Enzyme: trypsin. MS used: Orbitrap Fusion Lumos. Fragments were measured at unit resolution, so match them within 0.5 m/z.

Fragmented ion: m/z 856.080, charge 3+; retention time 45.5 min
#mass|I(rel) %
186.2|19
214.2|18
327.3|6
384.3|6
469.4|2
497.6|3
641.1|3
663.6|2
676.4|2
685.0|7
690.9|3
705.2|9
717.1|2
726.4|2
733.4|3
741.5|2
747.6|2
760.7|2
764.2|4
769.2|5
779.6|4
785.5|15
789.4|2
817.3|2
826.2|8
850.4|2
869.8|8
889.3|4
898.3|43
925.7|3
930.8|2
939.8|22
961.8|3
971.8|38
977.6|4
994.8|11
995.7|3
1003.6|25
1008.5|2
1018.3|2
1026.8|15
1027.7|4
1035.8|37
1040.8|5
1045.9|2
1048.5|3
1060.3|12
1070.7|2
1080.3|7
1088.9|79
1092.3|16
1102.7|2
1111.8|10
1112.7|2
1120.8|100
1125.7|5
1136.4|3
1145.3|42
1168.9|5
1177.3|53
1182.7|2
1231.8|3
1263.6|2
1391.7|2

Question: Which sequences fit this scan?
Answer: NVIGLQM(+15.99)GSNQGASQAGMTGYGRPR (0.99)

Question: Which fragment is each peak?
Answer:
| m/z | ion |
|---|---|
| 186.2 | a2 |
| 214.2 | b2 |
| 327.3 | b3 |
| 384.3 | b4 |
| 641.1 | y12 2+ |
| 705.2 | y14 2+ |
| 769.2 | y15 2+ |
| 785.5 | y23 3+ |
| 789.4 | y7-NH3 |
| 826.2 | y16 2+ |
| 869.8 | y17 2+ |
| 898.3 | y18 2+ |
| 971.8 | y19 2+ |
| 977.6 | y9-NH3 |
| 1026.8 | y20-H2O 2+ |
| 1035.8 | y20 2+ |
| 1048.5 | y10-NH3 |
| 1092.3 | y21 2+ |
| 1111.8 | y22-H2O 2+ |
| 1120.8 | y22 2+ |
| 1177.3 | y23 2+ |
| 1263.6 | y12-NH3 |